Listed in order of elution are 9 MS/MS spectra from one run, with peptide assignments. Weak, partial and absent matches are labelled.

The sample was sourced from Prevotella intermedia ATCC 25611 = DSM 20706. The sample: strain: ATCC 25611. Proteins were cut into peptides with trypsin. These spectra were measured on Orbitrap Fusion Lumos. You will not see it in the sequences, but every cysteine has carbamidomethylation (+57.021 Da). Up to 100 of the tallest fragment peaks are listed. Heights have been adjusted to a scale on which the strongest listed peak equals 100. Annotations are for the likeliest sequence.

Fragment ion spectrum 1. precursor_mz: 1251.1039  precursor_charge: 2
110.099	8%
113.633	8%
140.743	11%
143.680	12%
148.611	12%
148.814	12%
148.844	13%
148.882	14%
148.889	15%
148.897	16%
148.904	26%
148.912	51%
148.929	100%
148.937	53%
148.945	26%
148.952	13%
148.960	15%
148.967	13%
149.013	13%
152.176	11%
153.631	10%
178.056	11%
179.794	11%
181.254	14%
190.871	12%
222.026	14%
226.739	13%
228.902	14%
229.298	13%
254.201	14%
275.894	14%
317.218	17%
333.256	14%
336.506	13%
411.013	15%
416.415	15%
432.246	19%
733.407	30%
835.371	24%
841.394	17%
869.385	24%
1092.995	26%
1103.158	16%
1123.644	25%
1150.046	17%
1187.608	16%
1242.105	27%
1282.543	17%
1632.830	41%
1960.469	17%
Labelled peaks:
- 317.218: y3 +LGK
- 432.246: y4 +D
- 733.407: y7 +TTV
- 1632.830: y15
- 869.385: b7
- 1282.543: b11
- 835.371: b14^2+ +HLH
- 1092.995: b19^2+
- 1242.105: prec-H2O^2+
Match: VLTCEEHPNSDHLHVTTVDLGK
Estimated confidence: probable
PTMs: only the fixed ones | Error: -3.4 ppm | Share of listed intensity explained: 23% | Backbone bonds with an ion: 6 of 21 | Protein match: Phenylalanine--tRNA ligase beta subunit (pheT, A0A2A6EHW7) | Location: 53-74 | Stretches of unproven order: V1-H7, P8-D11, H12-H14, T16-V18, L20-K22

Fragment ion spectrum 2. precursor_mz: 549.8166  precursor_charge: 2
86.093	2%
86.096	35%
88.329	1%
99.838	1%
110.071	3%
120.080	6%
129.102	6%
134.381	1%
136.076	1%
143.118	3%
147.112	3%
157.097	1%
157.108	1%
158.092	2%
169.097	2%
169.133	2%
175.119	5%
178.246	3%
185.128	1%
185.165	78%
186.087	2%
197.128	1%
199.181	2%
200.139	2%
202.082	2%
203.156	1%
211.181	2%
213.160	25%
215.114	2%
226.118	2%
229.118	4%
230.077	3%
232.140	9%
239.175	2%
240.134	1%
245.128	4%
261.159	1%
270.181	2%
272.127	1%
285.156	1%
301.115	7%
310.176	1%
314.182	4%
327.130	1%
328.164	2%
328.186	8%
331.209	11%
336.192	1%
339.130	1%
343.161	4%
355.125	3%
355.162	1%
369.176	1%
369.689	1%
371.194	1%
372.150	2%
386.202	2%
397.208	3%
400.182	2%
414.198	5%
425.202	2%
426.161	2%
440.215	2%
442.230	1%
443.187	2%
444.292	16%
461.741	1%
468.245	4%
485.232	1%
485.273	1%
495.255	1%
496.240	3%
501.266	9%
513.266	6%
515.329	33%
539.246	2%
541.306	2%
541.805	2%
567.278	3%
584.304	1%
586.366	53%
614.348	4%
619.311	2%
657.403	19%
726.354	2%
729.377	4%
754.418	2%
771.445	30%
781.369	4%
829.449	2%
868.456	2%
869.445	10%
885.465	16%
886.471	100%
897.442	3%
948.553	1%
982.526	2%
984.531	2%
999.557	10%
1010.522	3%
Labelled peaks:
- 175.119: y1 +R
- 232.140: y2 +G
- 331.209: y3 +V
- 444.292: y4 +I
- 515.329: y5 +A
- 586.366: y6 +A
- 657.403: y7 +A
- 771.445: y8 +N
- 886.471: y9 +D
- 999.557: y10 +L
- 213.160: b2 +VL
- 328.186: b3 +D
- 442.230: b4 +N
- 513.266: b5 +A
- 584.304: b6 +A
- 157.108: y1-H2O
- 158.092: y1-NH3
- 215.114: y2-NH3
- 314.182: y3-NH3
- 754.418: y8-NH3
- 868.456: y9-H2O
- 869.445: y9-NH3
- 982.526: y10-NH3
- 310.176: b3-H2O
- 425.202: b4-NH3
- 495.255: b5-H2O
- 496.240: b5-NH3
- 567.278: b6-NH3
- 185.165: a2
- 485.273: a5
- 541.306: prec-NH3^2+
- 129.102: internal VG-CO
- 157.097: internal VG
- 185.128: internal AI
- 186.087: internal NA
- 202.082: internal DN-CO
- 229.118: internal LD
- 230.077: internal DN
- 301.115: internal DNA
- 343.161: internal LDN
- 372.150: internal DNAA
- 414.198: internal LDNA
- 86.096: L/I immonium
- 541.805: prec-NH3^2+ isotope
Match: VLDNAAAIVGR
Estimated confidence: secure
PTMs: none | Error: -0.6 ppm | Share of listed intensity explained: 79% | Backbone bonds with an ion: 10 of 10 | Stretches of unproven order: none
Another precursor seems to contribute: IVGVDLPQEK [z=2] - y1 147.112, b3 270.181, y4 501.266, y5 614.348, y6 729.377, y8 885.465, y9 984.531

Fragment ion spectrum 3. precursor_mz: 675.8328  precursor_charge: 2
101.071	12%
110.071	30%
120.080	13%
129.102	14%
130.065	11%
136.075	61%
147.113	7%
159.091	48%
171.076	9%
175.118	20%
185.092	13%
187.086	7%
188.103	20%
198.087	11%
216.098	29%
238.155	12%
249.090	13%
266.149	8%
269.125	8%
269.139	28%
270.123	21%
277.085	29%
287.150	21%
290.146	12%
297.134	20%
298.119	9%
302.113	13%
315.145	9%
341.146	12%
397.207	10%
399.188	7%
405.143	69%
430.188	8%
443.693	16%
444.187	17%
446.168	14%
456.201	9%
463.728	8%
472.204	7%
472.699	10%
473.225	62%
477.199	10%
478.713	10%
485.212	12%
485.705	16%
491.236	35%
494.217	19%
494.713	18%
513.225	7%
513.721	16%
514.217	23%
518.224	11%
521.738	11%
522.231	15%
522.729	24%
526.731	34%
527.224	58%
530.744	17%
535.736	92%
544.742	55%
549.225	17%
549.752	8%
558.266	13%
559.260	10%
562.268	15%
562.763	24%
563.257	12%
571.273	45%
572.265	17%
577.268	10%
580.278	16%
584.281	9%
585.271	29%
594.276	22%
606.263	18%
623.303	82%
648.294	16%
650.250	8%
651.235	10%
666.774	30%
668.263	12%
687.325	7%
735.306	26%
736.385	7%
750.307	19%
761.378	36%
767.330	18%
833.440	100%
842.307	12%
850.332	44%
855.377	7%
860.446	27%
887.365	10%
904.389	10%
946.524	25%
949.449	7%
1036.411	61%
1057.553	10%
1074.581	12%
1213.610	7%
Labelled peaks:
- 147.113: y1 +K
- 397.207: y3 +SY
- 623.303: y5 +PE
- 736.385: y6 +L
- 833.440: y7 +P
- 946.524: y8 +L
- 1074.581: y9 +Q
- 277.085: b2 +M(+15.99)E
- 405.143: b3 +Q
- 518.224: b4 +L
- 129.102: y1-H2O
- 1057.553: y9-NH3
- 341.146: b3-CH4SO
- 249.090: a2
- 477.199: internal PESY
- 101.071: Q immonium
- 136.075: Y immonium
Match: M(+15.99)EQLPLPESYK
Estimated confidence: secure
PTMs: oxidation on M1 | Error: -2.0 ppm | Share of listed intensity explained: 23% | Backbone bonds with an ion: 7 of 10 | Stretches of unproven order: M1-E2, P7-E8, S9-Y10
Another precursor seems to contribute: DGNGFVIVSGDDR [z=2] - y1 175.118, y2 290.146, y5 549.225, y6 648.294, y7 761.378, y8 860.446

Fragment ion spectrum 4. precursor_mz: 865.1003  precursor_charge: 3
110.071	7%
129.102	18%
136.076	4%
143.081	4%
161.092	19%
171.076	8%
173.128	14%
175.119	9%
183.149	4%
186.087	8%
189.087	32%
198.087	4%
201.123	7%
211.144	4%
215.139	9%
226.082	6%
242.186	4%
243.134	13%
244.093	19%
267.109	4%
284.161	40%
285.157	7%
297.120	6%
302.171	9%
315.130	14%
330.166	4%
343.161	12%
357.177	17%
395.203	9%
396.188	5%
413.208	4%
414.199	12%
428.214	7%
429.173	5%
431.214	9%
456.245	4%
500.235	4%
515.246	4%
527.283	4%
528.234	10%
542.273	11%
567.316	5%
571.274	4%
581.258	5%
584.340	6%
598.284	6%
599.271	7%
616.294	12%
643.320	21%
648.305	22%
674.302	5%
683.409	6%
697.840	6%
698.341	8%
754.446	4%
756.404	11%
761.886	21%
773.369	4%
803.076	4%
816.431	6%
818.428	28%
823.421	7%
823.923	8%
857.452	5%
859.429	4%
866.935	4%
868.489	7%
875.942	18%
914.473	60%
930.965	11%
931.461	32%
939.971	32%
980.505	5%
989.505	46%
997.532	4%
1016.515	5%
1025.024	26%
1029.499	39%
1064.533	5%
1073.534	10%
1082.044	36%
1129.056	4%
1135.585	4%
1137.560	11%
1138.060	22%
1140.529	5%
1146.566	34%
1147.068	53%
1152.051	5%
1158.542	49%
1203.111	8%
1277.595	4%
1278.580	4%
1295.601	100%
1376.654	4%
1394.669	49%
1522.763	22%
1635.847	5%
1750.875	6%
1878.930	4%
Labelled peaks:
- 175.119: y1 +R
- 395.203: y3 +GY
- 542.273: y4 +F
- 643.320: y5 +T
- 756.404: y6 +I
- 857.452: y7 +T
- 914.473: y8 +G
- 1029.499: y9 +D
- 1158.542: y10 +E
- 1295.601: y11 +H
- 648.305: y11^2+
- 1394.669: y12 +V
- 697.840: y12^2+
- 1522.763: y13 +K
- 761.886: y13^2+
- 1635.847: y14 +I
- 818.428: y14^2+
- 1750.875: y15 +D
- 875.942: y15^2+
- 1878.930: y16 +Q
- 939.971: y16^2+
- 989.505: y17^2+ +V
- 1025.024: y18^2+ +A
- 1082.044: y19^2+ +N
- 1146.566: y20^2+ +E
- 1203.111: y21^2+ +I
- 189.087: b2 +TS
- 302.171: b3 +I
- 431.214: b4 +E
- 616.294: b6 +NA
- 1140.529: y10-H2O
- 1277.595: y11-H2O
- 1278.580: y11-NH3
- 1376.654: y12-H2O
- 866.935: y15-H2O^2+
- 930.965: y16-H2O^2+
- 931.461: y16-NH3^2+
- 980.505: y17-H2O^2+
- 1016.515: y18-NH3^2+
- 1073.534: y19-NH3^2+
- 1137.560: y20-H2O^2+
- 1138.060: y20-NH3^2+
- 171.076: b2-H2O
- 284.161: b3-H2O
- 528.234: b5-NH3
- 598.284: b6-H2O
- 599.271: b6-NH3
- 698.341: b7-NH3
- 161.092: a2
- 859.429: prec-NH3^3+
- 173.128: internal SI-CO
- 186.087: internal NA
- 201.123: internal SI
- 215.139: internal TI
- 226.082: internal EN-H2O
- 242.186: internal IK
- 243.134: internal IE
- 244.093: internal EN
- 267.109: internal HE
- 285.157: internal NAV
- 297.120: internal ENA-H2O
- 315.130: internal ENA
- 330.166: internal SIE
- 343.161: internal VQD
- 357.177: internal IEN
- 414.199: internal ENAV
- 428.214: internal IENA
- 456.245: internal VQDI
- 110.071: H immonium
- 136.076: Y immonium
- 1147.068: y20^2+ isotope
Match: TSIENAVQDIKVHEDGTITFGYR
Estimated confidence: secure
PTMs: none | Error: -1.1 ppm | Share of listed intensity explained: 89% | Backbone bonds with an ion: 20 of 22 | Stretches of unproven order: T1-S2, G21-Y22

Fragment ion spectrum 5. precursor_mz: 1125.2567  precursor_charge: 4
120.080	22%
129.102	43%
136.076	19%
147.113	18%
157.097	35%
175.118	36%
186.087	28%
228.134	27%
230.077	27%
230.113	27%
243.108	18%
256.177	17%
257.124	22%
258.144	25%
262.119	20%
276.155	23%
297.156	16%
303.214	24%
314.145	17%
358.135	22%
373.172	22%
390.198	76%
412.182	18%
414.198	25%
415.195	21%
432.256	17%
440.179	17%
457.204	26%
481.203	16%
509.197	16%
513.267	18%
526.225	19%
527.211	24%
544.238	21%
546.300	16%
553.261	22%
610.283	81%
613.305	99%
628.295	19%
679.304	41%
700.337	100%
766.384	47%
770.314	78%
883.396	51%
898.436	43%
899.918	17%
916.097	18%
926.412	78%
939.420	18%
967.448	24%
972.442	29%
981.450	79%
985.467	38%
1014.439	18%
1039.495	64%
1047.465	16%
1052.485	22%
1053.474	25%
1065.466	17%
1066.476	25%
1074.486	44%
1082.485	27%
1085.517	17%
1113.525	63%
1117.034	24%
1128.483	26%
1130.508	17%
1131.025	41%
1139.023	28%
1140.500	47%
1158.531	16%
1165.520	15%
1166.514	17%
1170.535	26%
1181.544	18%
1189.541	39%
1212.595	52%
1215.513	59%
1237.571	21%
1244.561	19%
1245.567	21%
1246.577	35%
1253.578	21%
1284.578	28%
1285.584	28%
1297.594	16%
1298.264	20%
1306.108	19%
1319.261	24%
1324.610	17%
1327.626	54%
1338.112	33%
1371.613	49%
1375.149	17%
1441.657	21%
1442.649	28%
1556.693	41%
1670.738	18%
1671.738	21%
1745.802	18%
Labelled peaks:
- 147.113: y1 +K
- 276.155: y2 +E
- 390.198: y3 +N
- 553.261: y4 +Y
- 610.283: y5 +G
- 770.314: y6 +C
- 883.396: y7 +L
- 1014.439: y8 +M
- 1128.483: y9 +N
- 1215.513: y10 +S
- 1442.649: y12 +NL
- 256.177: b2 +RV
- 613.305: b6
- 700.337: b7 +S
- 898.436: b9 +PT
- 985.467: b10 +S
- 1113.525: b11 +Q
- 1212.595: b12 +V
- 1327.626: b13 +D
- 1441.657: b14 +N
- 1556.693: b15 +D
- 1670.738: b16 +N
- 899.918: b17^2+ +K
- 981.450: b18^2+ +Y
- 1082.485: b19^2+ +W(+15.99)
- 1139.023: b20^2+ +I
- 1253.578: b22^2+ +TQ
- 129.102: y1-H2O
- 258.144: y2-H2O
- 373.172: y3-NH3
- 120.080: b2-NH3^2+
- 972.442: b18-H2O^2+
- 1130.508: b20-NH3^2+
- 157.097: internal VG
- 186.087: internal AN
- 228.134: internal QV
- 230.077: internal ND
- 230.113: internal TQ
- 243.108: internal GAN
- 257.124: internal GQA
- 262.119: internal FN
- 314.145: internal QGQ
- 358.135: internal GAND
- 414.198: internal PTSQ
- 415.195: internal TQGQ
- 457.204: internal QVDN
- 513.267: internal PTSQV
- 628.295: internal PTSQVD
- 136.076: Y immonium
- 1671.738: b16 isotope
Match: RVGANDSPTSQVDNDNKYW(+15.99)ITQGQAM(+15.99)FNLSNMLCGYNEK
Estimated confidence: probable
Not ruled out: RVGANDSPTSQVDNDNKYWITQGQAM(+15.99)FNLSNM(+15.99)LCGYNEK (outside chance)
Same sequence; the site is what is uncertain.
PTMs: oxidation on W19 and oxidation on M26 | Error: -1.8 ppm | Share of listed intensity explained: 57% | Backbone bonds with an ion: 27 of 38 | Protein match: Cell envelope biogenesis protein OmpA (CLI71_03595, A0A2A6EGI4) | Location: 94-132 | Stretches of unproven order: R1-V2, G3-D6, P8-T9, T21-Q22, G23-F27, N28-L29

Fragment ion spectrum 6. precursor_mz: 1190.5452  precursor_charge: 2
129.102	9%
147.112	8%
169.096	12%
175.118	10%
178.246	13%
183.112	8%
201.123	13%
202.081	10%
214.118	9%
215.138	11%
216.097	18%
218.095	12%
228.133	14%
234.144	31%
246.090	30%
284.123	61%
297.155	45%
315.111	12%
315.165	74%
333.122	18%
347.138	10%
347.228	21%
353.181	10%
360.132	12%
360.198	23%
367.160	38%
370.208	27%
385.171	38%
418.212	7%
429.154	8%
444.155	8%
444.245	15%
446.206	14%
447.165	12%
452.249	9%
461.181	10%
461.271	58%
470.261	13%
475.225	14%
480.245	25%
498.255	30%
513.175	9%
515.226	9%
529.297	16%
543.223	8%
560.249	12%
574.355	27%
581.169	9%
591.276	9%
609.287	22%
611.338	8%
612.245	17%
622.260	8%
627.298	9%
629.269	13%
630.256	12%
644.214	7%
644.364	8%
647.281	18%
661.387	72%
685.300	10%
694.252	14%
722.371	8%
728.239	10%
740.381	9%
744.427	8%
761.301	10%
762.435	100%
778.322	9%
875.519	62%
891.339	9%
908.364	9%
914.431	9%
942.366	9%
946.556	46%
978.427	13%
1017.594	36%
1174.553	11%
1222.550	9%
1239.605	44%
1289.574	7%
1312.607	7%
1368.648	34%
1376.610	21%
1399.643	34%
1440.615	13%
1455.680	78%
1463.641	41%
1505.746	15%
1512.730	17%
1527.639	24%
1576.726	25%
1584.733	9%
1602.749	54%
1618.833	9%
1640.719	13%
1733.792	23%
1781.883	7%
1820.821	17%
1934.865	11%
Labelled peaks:
- 175.118: y1 +R
- 360.198: y3 +AN
- 475.225: y4 +D
- 622.260: y5 +M(+15.99)
- 978.427: y8 +NEL
- 1440.615: y12
- 1527.639: y13 +S
- 1640.719: y14 +I
- 627.298: b6
- 740.381: b7 +I
- 914.431: y8-CH4SO
- 1174.553: y10-CH4SO
- 1289.574: y11-CH4SO
- 1376.610: y12-CH4SO
- 1463.641: y13-CH4SO
- 1576.726: y14-CH4SO
- 609.287: b6-H2O
- 722.371: b7-H2O
- 215.138: a2
Match: ELPADTIISSDM(+15.99)INELM(+15.99)DANR
Estimated confidence: probable
PTMs: oxidation on M12 and oxidation on M17 | Error: -7.4 ppm | Share of listed intensity explained: 15% | Backbone bonds with an ion: 9 of 20 | Protein match: Cell division protein FtsA (ftsA, A0A2M8TW97) | Location: 94-114 | Stretches of unproven order: E1-T6, S10-I13, N14-L16, A19-N20

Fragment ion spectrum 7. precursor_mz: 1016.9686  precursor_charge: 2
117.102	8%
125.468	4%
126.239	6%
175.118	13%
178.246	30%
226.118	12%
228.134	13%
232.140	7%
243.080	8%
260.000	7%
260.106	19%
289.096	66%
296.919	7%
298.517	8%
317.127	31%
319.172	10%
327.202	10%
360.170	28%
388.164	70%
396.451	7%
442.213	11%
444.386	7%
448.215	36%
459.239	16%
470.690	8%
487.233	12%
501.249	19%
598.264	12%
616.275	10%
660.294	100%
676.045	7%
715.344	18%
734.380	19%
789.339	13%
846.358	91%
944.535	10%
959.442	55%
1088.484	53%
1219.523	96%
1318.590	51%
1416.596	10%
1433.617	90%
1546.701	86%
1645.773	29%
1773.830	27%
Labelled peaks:
- 175.118: y1 +R
- 232.140: y2 +G
- 319.172: y3 +S
- 448.215: y4 +E
- 660.294: y6 +PD
- 789.339: y7 +E
- 846.358: y8 +G
- 959.442: y9 +L
- 1088.484: y10 +E
- 1219.523: y11 +M
- 1318.590: y12 +V
- 1433.617: y13 +D
- 1546.701: y14 +L
- 1645.773: y15 +V
- 1773.830: y17 +GA
- 260.106: b2 +VC
- 317.127: b3 +G
- 388.164: b4 +A
- 487.233: b5 +V
- 715.344: b7 +LD
- 1416.596: y13-NH3
- 360.170: a4
- 459.239: a5
- 228.134: internal GAV
- 289.096: internal CGA
Match: VCGAVLDVMELGEPDESGR
Estimated confidence: secure
PTMs: only the fixed ones | Error: -0.7 ppm | Share of listed intensity explained: 83% | Backbone bonds with an ion: 16 of 18 | Stretches of unproven order: V1-C2, P14-D15

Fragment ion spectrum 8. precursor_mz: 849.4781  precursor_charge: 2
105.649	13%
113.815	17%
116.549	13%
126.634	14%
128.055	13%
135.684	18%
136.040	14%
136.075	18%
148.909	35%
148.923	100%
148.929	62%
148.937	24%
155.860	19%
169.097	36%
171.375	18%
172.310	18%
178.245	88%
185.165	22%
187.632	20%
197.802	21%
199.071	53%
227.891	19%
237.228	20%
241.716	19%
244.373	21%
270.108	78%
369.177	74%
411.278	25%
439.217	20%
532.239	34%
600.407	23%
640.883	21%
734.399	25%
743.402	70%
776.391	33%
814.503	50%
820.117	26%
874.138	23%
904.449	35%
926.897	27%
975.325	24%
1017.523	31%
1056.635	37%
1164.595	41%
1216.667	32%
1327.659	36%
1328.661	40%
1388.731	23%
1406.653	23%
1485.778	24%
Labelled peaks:
- 600.407: y6
- 814.503: y8 +VD
- 1056.635: y10 +EI
- 1216.667: y11 +C
- 1388.731: y13 +AT
- 1485.778: y14 +P
- 743.402: y14^2+
- 734.399: y14-H2O^2+
- 185.165: a2
Match: IVPATCEIVDIAGLVK
Estimated confidence: probable
PTMs: only the fixed ones | Error: -1.0 ppm | Share of listed intensity explained: 19% | Backbone bonds with an ion: 6 of 15 | Protein match: Ribosome-binding ATPase YchF (ychF, A0A0H5BJ51) | Location: 63-78 | Stretches of unproven order: I1-V2, A4-T5, E7-I8, V9-D10, I11-K16

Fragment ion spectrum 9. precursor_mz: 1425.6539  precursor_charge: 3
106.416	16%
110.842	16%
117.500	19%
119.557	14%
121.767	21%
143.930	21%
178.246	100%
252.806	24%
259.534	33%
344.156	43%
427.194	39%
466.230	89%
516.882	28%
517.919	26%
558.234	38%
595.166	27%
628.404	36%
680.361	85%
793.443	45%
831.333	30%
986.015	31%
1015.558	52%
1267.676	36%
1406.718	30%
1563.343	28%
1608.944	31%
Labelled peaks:
- 466.230: y4
- 680.361: y6 +TI
- 793.443: y7 +I
- 344.156: b3 +TNQ
- 427.194: b4-H2O
- 558.234: b5-H2O
Match: TNQTMMQDDFTNAQMTGFDQPFKDNTPYTIITIGFDK
Estimated confidence: outside chance
Not ruled out: TNQTMMQDDFTNAQMTGFDQPFKDNTPYTIITLGFDK (outside chance)
I/L variants: identical fragment masses.